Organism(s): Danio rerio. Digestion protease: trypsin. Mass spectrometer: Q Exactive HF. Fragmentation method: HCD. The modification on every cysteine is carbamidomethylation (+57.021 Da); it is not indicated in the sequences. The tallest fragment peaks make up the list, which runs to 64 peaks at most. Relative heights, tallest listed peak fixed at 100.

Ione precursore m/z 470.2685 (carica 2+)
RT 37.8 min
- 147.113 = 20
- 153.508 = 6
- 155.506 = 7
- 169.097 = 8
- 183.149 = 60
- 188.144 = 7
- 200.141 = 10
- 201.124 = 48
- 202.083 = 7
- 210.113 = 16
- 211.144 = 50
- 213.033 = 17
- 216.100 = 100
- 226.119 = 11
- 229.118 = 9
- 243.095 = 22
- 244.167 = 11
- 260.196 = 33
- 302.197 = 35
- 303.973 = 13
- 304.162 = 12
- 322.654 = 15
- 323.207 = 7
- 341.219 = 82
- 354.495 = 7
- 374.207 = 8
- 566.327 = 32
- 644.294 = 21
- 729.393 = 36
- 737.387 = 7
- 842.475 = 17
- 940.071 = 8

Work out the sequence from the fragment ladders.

Precursor record: m/z 470.2685 | charge 2+ | neutral mass 938.522 Da.

y series, C-terminal residue first, counted from water plus a proton (19.018):
y1 147.113: +128.095 = K
y2 244.167: +97.054 = P
y3 341.219: +97.052 = P
y5 566.327: +225.108 = tentatively P + Q, order unknown
y6 729.393: +163.066 = Y
y7 842.475: +113.082 = L/I
What is left from the last y ion to MH+: 97.05 = P

Reading the b ions from the N-terminus, with a proton (1.007) as the start:
b2 211.144: +210.137 = tentatively L/I + P, order unknown
b3 374.207: +163.063 = Y

What the steps support is PLY<gap 225.108>PPK; they leave the rest open. Mass does not tell L from I, so L stands for either.

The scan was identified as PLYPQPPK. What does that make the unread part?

225.108 = PQ (calculated 225.111)
Calculated mass 938.523 Da; observed 938.522 Da.

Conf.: very high
Peak annotations: y1 = 147.11; a2 = 183.15; b2 = 211.14; internal-PQ = 226.12; y2 = 244.17; y3-H2O = 323.21; y3 = 341.22; b3 = 374.21; y5 = 566.33; y6 = 729.39; y7 = 842.48